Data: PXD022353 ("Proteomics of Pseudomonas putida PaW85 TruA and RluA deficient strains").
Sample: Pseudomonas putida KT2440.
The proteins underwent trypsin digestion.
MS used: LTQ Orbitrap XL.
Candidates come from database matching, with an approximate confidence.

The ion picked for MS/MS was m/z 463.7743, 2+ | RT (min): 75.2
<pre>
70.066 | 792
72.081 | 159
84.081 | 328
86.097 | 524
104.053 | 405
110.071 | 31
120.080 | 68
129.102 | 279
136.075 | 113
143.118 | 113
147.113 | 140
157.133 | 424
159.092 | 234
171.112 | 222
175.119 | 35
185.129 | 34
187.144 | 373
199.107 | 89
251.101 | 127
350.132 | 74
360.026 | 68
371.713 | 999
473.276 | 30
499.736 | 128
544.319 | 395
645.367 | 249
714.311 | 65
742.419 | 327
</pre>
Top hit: AIPTAALNR [0.99]
Modifications: none | Chemical formula: C40H71N13O12 | Bonds covered: 4 of 8 | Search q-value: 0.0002 | Organism: Pseudomonas putida | Stretches of unproven order: A1-I2, A5-N8
Ions assigned:
175.119  y_1
544.319  y_5
645.367  y_6
742.419  y_7
371.713  y_7 2+
185.129  b_2
157.133  a_2
171.112  internal PT-CO
199.107  internal PT
70.066  imm P
86.097  imm L/I